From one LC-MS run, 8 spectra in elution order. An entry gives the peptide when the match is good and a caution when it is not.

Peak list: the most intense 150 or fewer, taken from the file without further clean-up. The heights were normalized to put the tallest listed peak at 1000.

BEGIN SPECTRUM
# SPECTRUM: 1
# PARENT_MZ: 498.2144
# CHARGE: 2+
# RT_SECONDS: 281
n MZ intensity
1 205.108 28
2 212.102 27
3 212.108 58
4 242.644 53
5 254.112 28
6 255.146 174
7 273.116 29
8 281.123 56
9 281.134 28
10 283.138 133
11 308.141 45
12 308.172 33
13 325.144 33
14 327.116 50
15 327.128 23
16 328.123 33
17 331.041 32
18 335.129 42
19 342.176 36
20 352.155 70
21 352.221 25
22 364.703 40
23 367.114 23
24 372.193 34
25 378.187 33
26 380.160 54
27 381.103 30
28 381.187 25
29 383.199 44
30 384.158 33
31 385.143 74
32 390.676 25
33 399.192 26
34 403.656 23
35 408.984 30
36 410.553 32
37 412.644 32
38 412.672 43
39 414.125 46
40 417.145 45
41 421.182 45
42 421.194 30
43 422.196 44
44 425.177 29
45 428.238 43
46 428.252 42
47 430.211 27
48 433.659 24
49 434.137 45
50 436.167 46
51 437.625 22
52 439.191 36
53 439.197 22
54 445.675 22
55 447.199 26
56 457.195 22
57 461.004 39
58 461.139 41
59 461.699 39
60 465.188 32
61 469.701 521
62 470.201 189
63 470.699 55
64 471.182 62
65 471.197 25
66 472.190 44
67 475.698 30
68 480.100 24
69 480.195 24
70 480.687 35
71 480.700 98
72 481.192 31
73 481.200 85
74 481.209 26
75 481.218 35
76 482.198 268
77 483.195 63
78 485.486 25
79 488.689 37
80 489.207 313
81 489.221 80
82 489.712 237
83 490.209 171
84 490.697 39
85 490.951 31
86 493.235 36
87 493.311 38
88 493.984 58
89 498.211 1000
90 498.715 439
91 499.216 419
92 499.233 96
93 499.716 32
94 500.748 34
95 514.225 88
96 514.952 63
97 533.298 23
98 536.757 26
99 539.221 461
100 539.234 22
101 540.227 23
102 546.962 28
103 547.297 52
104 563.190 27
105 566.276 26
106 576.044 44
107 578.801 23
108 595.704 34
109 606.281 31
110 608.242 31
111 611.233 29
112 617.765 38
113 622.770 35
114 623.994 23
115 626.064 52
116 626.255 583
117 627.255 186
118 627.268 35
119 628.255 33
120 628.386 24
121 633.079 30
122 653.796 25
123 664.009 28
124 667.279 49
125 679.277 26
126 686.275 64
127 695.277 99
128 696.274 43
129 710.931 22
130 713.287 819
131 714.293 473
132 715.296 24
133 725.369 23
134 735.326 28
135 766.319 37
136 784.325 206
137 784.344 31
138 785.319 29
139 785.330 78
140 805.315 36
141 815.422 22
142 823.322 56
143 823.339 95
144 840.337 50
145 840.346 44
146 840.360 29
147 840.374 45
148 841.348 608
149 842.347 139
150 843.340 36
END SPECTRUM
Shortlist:
1) GPGASSGPGGDH, probability 99%
Backbone bonds with an ion: 10 of 11; Precursor neutral mass: 994.414 Da
What each peak is:
212.10: b3
255.15: a4
283.14: b4
327.13: PGGD internal
328.12: y3
352.16: b5-18
385.14: y4
421.18: y10^2
439.19: b6-18
457.20: b6
469.70: y11^2
470.20: y11^2 13C
470.70: y11^2 13C2
471.20: y11^2 13C3
482.20: y5
489.21: parent-18^2
489.71: parent-18^2 13C
490.21: parent-18^2 13C2
498.21: parent^2
498.72: parent^2 13C
499.22: parent^2 13C2
499.72: parent^2 13C3
514.23: b7
539.22: y6
540.23: y6 13C
608.24: y7-18
626.26: y7
627.26: y7 13C
628.26: y7 13C2
695.28: y8-18
696.27: y8-18 13C
713.29: y8
714.29: y8 13C
715.30: y8 13C2
766.32: y9-18
784.33: y9
785.33: y9 13C
823.34: y10-18
840.35: b11
841.35: y10
842.35: y10 13C

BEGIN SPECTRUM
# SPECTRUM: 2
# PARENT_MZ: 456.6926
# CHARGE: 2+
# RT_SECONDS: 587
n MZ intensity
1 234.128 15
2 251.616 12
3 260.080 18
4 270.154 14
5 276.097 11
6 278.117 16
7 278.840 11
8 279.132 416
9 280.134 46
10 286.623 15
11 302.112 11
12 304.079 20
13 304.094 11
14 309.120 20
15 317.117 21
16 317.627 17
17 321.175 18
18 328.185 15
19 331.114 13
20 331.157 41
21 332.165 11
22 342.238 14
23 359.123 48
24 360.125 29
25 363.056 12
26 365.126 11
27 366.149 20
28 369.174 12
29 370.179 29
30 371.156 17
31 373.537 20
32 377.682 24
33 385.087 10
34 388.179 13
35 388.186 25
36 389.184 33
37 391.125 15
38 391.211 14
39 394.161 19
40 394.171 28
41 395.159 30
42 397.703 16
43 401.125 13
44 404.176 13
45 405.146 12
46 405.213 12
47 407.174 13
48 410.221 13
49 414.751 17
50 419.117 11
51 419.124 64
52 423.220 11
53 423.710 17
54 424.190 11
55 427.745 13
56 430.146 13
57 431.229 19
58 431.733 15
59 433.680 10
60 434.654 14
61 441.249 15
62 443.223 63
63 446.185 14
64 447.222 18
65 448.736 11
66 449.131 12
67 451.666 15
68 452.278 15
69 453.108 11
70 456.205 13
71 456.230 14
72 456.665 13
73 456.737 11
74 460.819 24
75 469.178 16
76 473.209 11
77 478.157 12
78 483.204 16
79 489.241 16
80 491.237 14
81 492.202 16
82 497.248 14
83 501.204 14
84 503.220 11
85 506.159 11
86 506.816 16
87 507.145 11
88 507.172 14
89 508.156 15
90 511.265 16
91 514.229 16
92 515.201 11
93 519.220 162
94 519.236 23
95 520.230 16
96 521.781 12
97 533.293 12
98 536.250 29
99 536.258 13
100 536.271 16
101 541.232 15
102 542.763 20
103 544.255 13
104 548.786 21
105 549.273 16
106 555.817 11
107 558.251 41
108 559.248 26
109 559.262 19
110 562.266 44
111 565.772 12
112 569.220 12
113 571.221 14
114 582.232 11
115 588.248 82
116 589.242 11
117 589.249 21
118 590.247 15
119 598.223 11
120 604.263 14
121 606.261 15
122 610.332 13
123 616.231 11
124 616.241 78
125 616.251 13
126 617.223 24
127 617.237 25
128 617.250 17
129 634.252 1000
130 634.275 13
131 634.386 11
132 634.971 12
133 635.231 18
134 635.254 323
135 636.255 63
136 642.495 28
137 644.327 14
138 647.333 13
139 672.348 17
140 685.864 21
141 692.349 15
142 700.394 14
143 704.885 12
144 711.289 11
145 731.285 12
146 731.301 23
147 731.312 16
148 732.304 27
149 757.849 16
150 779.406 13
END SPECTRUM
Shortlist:
1) KSDGMDPY, probability 95%
Backbone bonds with an ion: 5 of 7; Precursor neutral mass: 911.371 Da
What each peak is:
279.13: y2
280.13: y2 13C
304.09: DGM internal
309.12: b6-17^2
317.63: b6^2
331.16: b3
366.15: b7^2
370.18: b4-18
371.16: b4-17
388.19: b4
391.13: SDGM internal
394.16: y3
419.12: DGMD internal
501.20: b5-18
519.22: b5
616.24: b6-18
617.22: b6-17
634.25: b6
731.30: b7

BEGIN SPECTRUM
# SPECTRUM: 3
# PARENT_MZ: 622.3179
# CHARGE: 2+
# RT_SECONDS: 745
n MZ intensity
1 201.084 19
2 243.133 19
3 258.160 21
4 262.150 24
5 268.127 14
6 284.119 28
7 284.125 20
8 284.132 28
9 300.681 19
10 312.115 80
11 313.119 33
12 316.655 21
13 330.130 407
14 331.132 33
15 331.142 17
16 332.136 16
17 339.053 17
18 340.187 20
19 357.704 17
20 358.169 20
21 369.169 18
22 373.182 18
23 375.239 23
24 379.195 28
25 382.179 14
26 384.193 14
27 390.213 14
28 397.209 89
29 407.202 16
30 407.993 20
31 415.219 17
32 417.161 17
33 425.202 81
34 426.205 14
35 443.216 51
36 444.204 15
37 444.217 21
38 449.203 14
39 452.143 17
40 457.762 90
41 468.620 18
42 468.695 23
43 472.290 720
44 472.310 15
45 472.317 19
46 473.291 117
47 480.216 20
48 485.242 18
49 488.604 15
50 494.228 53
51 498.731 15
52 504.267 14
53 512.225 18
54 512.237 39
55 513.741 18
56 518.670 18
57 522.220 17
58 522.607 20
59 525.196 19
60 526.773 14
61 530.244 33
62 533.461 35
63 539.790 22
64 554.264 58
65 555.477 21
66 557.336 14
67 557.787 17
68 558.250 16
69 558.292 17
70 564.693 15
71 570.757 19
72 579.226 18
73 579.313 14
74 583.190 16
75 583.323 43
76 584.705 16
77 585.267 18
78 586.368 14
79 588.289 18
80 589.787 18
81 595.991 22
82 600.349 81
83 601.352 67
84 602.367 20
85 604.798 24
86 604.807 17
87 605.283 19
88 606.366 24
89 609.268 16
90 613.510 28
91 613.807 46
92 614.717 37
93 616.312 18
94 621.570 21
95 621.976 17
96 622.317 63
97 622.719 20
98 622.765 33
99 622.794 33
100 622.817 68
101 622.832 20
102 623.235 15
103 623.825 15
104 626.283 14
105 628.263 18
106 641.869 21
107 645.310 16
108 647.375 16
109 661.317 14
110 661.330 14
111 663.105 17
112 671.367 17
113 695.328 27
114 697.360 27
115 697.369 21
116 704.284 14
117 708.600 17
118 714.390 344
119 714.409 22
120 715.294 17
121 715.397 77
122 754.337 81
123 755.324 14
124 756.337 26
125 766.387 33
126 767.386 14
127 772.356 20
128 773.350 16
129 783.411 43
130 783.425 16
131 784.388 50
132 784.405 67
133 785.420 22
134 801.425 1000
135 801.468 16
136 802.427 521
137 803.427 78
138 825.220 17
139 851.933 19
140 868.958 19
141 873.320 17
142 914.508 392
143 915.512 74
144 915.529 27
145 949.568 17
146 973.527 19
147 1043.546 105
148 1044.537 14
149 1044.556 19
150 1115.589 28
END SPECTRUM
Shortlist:
1) EAEISNQPLSR, probability 99%
Backbone bonds with an ion: 9 of 10; Precursor neutral mass: 1242.621 Da
What each peak is:
201.08: b2
243.13: EI internal
262.15: y2
300.68: y5^2
312.12: b3-18
313.12: b3-18 13C
330.13: b3
331.13: b3 13C
332.14: b3 13C2
357.70: y6^2
375.24: y3
415.22: a4
425.20: b4-18
426.21: b4-18 13C
443.22: b4
444.22: b4 13C
457.76: y8^2
472.29: y4
473.29: y4 13C
512.24: b5-18
530.24: b5
557.79: y10^2
558.29: y10^2 13C
583.32: y5-17
600.35: y5
613.81: parent-17^2
622.32: parent^2
626.28: b6-18
697.36: y6-17
714.39: y6
715.40: y6 13C
754.34: b7-18
755.32: b7-17
772.36: b7
783.41: y7-18
784.39: y7-17
801.43: y7
802.43: y7 13C
803.43: y7 13C2
914.51: y8
915.51: y8 13C
1043.55: y9
1044.56: y9 13C

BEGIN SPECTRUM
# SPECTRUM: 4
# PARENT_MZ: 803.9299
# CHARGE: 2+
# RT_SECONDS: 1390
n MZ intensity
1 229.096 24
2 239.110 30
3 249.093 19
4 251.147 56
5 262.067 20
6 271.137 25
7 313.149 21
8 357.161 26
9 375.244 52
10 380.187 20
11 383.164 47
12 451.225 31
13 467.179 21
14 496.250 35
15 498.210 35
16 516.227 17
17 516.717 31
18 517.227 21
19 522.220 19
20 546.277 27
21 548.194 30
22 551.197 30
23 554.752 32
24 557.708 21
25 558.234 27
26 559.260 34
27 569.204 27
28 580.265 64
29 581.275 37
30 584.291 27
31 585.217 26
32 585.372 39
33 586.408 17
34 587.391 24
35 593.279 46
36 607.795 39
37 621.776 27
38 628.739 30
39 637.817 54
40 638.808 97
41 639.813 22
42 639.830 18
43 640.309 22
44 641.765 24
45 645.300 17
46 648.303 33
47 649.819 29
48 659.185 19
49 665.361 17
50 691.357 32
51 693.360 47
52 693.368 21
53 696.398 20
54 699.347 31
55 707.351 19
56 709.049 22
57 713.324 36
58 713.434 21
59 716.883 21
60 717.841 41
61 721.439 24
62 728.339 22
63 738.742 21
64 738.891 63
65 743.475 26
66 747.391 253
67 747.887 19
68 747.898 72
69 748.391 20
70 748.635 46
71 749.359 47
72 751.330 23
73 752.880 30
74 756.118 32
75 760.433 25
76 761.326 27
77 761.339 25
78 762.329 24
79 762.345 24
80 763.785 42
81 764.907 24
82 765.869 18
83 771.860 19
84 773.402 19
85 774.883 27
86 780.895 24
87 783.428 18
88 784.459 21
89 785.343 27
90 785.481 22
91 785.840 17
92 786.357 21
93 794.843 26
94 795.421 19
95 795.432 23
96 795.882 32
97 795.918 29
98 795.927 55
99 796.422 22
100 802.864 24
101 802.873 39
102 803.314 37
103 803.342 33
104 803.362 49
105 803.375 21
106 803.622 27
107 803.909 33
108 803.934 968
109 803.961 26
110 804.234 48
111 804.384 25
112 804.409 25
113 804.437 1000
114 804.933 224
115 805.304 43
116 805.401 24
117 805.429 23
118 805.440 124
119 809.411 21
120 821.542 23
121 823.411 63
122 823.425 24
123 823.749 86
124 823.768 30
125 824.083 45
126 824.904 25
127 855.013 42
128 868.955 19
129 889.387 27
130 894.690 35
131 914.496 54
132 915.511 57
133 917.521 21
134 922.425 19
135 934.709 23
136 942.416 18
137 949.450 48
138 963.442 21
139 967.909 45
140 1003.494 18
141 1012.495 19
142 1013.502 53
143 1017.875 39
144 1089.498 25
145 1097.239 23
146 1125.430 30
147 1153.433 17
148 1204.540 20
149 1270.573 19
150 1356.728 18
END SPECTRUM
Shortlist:
1) IHEAEISNQPLSRL, probability 99%
Backbone bonds with an ion: 8 of 13; Precursor neutral mass: 1605.845 Da
What each peak is:
251.15: b2
380.19: b3
451.23: b4
580.27: b5
585.37: y5
607.80: b11-18^2
693.36: b6
696.40: y6-17
713.43: y6
747.39: y13^2
747.89: y13^2 13C
747.90: y13^2 13C
748.39: y13^2 13C2
795.43: parent-17^2
914.50: y8

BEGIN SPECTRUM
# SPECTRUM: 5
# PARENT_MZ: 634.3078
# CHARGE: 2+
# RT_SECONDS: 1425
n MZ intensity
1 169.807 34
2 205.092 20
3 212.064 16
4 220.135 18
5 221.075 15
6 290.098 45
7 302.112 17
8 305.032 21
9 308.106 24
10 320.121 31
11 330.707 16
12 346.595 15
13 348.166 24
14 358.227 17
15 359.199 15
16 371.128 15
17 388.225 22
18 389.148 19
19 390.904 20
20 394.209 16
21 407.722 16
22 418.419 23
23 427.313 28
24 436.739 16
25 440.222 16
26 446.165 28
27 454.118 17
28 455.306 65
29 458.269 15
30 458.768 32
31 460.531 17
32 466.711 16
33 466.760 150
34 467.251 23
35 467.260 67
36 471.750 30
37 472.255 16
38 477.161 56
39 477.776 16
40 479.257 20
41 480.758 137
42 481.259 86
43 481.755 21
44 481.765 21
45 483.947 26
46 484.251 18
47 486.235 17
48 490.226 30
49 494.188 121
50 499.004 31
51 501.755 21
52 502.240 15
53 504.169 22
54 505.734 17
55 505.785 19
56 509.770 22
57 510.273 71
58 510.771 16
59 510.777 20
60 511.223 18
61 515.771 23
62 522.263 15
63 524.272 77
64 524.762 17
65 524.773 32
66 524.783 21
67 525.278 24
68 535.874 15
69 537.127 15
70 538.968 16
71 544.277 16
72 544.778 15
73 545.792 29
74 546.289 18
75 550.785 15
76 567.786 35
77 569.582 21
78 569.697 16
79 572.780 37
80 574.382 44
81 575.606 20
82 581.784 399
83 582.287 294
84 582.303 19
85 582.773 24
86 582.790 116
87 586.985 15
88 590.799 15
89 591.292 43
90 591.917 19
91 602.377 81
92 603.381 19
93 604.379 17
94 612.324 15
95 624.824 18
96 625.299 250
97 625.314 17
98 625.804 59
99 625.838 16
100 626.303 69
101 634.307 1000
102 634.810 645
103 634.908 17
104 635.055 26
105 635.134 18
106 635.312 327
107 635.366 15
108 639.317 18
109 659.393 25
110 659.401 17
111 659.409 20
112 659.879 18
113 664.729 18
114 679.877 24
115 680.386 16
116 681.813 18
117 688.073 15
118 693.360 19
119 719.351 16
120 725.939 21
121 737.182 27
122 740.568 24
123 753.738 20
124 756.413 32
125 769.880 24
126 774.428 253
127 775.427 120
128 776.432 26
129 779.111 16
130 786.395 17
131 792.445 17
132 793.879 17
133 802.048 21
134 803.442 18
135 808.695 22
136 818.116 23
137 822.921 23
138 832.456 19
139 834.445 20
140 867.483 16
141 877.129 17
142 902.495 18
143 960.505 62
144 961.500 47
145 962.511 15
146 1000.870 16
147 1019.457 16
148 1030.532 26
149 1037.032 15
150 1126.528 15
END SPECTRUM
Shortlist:
1) RKGIFGDWSDS, probability 99%
Backbone bonds with an ion: 7 of 10; Precursor neutral mass: 1266.601 Da
What each peak is:
221.08: y2
290.10: y3-18
302.11: DW internal
308.11: y3
320.12: FGD internal
389.15: DWS internal
427.31: a4
446.17: GDWS internal
455.31: b4
471.75: b8-18^2
472.26: b8-18^2 13C
480.76: b8^2
481.26: b8^2 13C
481.77: b8^2 13C2
494.19: y4
504.17: DWSD internal
524.27: b9^2
524.77: b9^2 13C
525.28: b9^2 13C2
572.78: b10-18^2
574.38: a5
581.78: b10^2
582.29: b10^2 13C
582.79: b10^2 13C2
602.38: b5
603.38: b5 13C
625.30: parent-18^2
625.80: parent-18^2 13C
626.30: parent-18^2 13C2
634.31: parent^2
634.81: parent^2 13C
659.40: b6
756.41: b7-18
774.43: b7
775.43: b7 13C
776.43: b7 13C2
960.51: b8
961.50: b8 13C
962.51: b8 13C2

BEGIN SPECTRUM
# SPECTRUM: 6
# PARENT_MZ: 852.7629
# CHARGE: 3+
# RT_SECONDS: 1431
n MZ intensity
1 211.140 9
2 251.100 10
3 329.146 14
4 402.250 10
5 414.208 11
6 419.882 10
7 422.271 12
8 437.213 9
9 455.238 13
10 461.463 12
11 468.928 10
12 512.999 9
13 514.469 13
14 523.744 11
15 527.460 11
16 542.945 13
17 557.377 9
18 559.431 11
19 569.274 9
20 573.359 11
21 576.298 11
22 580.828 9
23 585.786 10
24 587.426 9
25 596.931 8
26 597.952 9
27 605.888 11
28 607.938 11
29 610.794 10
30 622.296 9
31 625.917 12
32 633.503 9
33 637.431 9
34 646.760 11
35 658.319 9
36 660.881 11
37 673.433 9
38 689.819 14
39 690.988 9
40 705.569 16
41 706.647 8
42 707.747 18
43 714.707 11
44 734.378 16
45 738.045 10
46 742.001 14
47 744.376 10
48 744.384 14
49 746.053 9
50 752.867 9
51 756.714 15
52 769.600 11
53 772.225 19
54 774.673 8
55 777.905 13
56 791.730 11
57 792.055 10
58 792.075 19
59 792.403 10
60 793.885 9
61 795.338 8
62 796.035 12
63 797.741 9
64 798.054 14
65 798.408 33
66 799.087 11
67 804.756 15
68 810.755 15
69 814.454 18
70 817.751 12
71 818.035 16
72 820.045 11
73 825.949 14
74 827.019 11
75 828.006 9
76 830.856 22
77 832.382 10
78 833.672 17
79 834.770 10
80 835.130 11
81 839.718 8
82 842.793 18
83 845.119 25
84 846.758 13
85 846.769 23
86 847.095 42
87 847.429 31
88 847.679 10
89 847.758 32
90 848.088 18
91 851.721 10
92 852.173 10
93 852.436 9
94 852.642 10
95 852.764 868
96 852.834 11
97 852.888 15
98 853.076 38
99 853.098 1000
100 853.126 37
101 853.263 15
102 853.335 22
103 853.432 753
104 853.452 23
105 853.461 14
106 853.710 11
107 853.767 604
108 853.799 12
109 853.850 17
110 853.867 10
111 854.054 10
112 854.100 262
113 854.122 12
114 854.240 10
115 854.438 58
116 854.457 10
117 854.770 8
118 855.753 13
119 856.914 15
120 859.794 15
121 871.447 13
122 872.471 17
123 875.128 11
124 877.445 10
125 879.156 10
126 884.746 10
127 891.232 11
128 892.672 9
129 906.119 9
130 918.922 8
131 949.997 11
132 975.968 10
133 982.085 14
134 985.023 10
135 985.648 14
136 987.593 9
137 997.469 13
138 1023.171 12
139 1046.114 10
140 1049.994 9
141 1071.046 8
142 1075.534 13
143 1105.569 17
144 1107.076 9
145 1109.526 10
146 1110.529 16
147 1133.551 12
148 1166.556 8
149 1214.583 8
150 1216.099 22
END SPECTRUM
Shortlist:
1) KPLTLSSYQTNKERHDELSYF, probability 60%
2) something unlisted, probability 40%
Precursor neutral mass: 2555.267 Da
What each peak is:
329.15: y2
422.27: b4-18
658.32: y5
846.76: parent-18^3
847.10: parent-17^3
847.43: parent-17^3 13C
847.76: parent-17^3 13C2
848.09: parent-17^3 13C3
852.76: parent^3
872.47: b8-18
950.00: b16^2
1049.99: y17-18^2
1071.05: b18^2
1105.57: b19-18^2
1109.53: y18^2
1214.58: y20^2

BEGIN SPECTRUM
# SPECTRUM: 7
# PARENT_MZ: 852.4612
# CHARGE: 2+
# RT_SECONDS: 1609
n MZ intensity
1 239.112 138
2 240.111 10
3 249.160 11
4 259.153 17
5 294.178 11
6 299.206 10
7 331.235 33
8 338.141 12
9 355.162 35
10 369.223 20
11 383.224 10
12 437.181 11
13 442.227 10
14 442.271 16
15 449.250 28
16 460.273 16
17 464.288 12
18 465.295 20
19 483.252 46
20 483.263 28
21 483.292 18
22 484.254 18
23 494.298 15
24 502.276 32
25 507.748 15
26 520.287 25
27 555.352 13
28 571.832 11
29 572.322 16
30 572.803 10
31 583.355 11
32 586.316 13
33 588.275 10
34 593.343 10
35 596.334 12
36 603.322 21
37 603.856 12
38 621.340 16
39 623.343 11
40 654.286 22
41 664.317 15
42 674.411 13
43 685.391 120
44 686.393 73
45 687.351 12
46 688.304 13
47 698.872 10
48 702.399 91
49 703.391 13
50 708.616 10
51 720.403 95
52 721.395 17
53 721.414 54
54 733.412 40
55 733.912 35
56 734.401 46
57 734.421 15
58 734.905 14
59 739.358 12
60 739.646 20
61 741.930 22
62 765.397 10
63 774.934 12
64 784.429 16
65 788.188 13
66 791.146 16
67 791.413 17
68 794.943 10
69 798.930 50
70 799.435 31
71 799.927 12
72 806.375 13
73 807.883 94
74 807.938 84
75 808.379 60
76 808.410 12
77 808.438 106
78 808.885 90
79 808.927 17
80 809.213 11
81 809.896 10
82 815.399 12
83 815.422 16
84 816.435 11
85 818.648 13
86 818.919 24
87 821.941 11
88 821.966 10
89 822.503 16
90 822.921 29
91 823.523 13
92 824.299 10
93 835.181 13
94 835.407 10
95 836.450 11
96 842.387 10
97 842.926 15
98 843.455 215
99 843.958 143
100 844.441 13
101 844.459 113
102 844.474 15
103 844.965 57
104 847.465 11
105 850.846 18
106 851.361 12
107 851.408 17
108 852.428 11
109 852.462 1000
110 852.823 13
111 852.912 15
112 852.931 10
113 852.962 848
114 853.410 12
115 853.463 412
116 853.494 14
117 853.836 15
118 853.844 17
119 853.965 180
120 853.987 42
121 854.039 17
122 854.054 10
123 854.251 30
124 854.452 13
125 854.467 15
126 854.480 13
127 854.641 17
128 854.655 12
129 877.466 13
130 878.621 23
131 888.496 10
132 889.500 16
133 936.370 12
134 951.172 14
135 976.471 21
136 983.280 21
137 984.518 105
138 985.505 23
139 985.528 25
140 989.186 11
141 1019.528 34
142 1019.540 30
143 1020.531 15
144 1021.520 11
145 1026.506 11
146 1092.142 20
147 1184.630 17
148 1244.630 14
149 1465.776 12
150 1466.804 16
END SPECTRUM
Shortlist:
1) HTPIATVPAMPQEKLA, probability 99%
Backbone bonds with an ion: 10 of 15; Precursor neutral mass: 1702.908 Da
What each peak is:
239.11: b2
331.24: y3
355.16: PQE internal
442.27: y4-18
449.25: b4
460.27: y4
502.28: b5-18
520.29: b5
593.34: a6
603.32: b6-18
621.34: b6
685.39: y6
686.39: y6 13C
687.35: b13^2
702.40: b7-18
720.40: b7
733.41: y14^2
733.91: y14^2 13C
774.93: y15-18^2
798.93: b15-18^2
799.44: b15-18^2 13C
807.94: b15^2
808.44: b15^2 13C
816.44: y7
843.46: parent-18^2
843.96: parent-18^2 13C
844.46: parent-18^2 13C2
844.97: parent-18^2 13C3
852.46: parent^2
888.50: b9
984.52: y9
985.53: y9 13C
1019.54: b10
1184.63: y11
1244.63: b12

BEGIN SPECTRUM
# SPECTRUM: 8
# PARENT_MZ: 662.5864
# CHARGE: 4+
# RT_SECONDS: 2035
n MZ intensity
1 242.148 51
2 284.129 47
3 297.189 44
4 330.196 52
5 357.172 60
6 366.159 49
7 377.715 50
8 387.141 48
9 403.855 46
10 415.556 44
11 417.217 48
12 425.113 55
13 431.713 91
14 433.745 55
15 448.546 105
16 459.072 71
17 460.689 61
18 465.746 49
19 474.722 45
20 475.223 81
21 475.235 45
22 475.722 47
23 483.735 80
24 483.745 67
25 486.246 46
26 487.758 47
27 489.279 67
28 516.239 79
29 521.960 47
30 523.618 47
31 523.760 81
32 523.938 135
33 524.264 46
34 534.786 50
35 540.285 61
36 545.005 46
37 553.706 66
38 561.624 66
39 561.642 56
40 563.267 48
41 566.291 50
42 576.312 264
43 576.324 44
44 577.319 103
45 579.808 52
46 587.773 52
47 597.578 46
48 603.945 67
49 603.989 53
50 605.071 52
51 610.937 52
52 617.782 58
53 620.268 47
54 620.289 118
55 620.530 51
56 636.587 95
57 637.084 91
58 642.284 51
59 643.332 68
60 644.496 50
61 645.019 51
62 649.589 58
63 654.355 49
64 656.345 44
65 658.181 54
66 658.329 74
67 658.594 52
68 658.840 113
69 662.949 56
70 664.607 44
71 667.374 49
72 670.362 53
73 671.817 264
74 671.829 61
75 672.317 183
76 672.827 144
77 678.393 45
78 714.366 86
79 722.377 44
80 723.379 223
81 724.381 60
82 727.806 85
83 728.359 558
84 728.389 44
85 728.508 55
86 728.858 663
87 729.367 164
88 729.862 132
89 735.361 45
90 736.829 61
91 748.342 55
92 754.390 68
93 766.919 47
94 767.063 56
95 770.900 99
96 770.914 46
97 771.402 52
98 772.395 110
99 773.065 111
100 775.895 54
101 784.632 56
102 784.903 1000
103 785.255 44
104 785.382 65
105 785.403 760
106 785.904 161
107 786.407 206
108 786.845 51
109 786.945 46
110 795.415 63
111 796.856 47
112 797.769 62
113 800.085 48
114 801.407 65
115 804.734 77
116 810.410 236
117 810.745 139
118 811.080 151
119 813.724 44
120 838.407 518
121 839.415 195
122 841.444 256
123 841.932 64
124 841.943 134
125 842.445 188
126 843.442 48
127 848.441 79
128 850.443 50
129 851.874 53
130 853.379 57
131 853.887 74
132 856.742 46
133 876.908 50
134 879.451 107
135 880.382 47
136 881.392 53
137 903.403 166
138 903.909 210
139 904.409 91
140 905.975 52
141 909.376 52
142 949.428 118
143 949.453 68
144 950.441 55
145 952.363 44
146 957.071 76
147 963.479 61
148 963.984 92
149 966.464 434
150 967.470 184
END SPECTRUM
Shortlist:
1) APKGGSKQQSEEDLLLQDFSRNLS, probability 90%
Backbone bonds with an ion: 12 of 23; Precursor neutral mass: 2646.316 Da
What each peak is:
297.19: b3
377.72: b8^2
475.22: y8-17^2
475.72: y8-17^2 13C
483.74: y8^2
489.28: y4
576.31: y5
577.32: y5 13C
603.99: b17^3
658.33: parent-17^4
671.82: b13^2
672.32: b13^2 13C
723.38: y6
724.38: y6 13C
728.36: b14^2
728.86: b14^2 13C
772.40: b21^3
775.90: b15-18^2
784.90: b15^2
785.40: b15^2 13C
785.90: b15^2 13C2
786.41: b15^2 13C3
810.41: b22^3
810.75: b22^3 13C
811.08: b22^3 13C2
838.41: y7
839.42: y7 13C
841.44: b16^2
841.94: b16^2 13C
842.45: b16^2 13C2
966.46: y8
967.47: y8 13C

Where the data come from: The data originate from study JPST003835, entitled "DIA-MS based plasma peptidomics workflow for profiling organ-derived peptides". organism=Mus musculus. Sample conditions: material: pancreas; extract: endogenous peptide extract. The peptides were measured without protease digestion. Mass spectrometer: timsTOF HT.